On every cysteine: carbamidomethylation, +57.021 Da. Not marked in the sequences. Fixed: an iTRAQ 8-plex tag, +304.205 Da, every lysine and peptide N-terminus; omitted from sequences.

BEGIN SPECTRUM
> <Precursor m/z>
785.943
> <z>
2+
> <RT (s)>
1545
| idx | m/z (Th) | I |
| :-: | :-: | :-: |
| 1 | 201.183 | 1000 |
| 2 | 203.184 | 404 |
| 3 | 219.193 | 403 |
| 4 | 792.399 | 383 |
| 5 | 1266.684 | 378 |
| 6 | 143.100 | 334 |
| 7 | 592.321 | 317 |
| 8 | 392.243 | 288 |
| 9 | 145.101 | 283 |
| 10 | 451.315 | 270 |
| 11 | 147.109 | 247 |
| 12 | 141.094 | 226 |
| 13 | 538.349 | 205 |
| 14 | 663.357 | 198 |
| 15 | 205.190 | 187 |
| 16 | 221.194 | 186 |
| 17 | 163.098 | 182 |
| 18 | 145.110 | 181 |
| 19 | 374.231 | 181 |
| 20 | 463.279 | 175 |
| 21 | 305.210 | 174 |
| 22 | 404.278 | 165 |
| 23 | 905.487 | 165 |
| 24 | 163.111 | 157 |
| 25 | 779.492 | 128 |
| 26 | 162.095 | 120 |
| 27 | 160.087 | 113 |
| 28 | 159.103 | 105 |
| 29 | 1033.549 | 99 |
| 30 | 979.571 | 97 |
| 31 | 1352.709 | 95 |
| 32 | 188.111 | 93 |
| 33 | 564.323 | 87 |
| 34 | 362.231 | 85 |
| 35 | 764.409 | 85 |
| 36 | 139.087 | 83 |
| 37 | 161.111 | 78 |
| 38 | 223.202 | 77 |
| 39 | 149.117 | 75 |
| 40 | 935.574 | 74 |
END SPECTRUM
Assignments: y1 (451.315) | y2 (538.349) | y4 (779.492) | y6 (979.571) | b1 (392.243) | b2 (463.279) | b3 (592.321) | b4 (663.357) | b5 (792.399) | b6 (905.487) | b7 (1033.549) | a3 (564.323) | a5 (764.409) | intact tag (305.210)
Candidate: SAEAELQSK, high
Elemental formula: C53[13C]14H115N17[15N]2O23
Matched intensity: 33%
Bonds covered: 8 of 8
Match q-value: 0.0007
Source protein: Plectin (PLEC, Q15149)
Measured neutral mass: 1569.871 Da
Order not fixed by the main ion series: none

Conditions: Derived from Homo sapiens. Sample details: material: uterosacral ligament connective tissue. The digest was prepared with trypsin. Acquired on Q Exactive.